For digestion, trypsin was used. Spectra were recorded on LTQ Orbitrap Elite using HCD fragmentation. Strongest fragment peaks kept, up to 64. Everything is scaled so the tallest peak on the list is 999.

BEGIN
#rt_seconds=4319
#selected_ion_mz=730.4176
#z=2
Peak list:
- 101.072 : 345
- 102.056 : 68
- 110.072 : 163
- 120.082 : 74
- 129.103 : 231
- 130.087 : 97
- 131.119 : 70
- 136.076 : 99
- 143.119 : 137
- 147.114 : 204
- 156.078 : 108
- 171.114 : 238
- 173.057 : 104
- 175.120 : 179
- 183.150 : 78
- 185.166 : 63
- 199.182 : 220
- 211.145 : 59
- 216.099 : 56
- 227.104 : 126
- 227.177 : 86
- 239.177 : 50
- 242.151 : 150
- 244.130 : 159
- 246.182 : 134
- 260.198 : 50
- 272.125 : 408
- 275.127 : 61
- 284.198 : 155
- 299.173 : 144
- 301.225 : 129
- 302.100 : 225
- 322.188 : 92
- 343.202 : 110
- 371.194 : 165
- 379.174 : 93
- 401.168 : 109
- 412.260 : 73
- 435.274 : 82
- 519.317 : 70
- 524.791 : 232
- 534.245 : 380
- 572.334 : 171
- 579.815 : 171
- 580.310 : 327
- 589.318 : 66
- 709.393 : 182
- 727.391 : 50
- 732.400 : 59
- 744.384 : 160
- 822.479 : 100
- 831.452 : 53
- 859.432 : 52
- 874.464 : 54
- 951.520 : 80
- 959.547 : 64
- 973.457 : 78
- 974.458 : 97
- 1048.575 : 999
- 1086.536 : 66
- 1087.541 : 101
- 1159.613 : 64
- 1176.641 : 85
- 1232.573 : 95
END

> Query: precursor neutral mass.
The calculation (m/z − 1.00728) × 2 returns 1458.821 Da.

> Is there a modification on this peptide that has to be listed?
No, nothing to report.

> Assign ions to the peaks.
y8 = 1048.58, immonium Q = 101.07, y9-NH3++ = 580.31, b2 = 171.11, y8++ = 524.79, y5 = 709.39, y1 = 175.12, y4 = 572.33, y9-H2O++ = 579.82, immonium H = 110.07, b3 = 284.20, int GIQ = 299.17, a2 = 143.12, y6 = 822.48, y2 = 322.19, y9 = 1176.64, y3 = 435.27, y7 = 951.52, immonium F = 120.08, b4 = 412.26, immonium E = 102.06, y9-NH3 = 1159.61, int PEIHHI = 727.39

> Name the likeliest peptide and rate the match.
* IGIQPEIHHIFR (confidence 99%)

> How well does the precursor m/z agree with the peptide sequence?
Calc. m/z 730.4121, error +7.6 ppm.

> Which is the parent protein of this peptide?
Dolichyl-diphosphooligosaccharide--protein glycosyltransferase subunit delta (CAALFM_C103600WA, Q5AHZ2), residues 155 to 166.

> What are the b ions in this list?
b2, b3 and b4.

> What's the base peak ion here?
The peak at m/z 1048.575 is assigned to y8, which represents the last 8 residues (PEIHHIFR), charge 1+.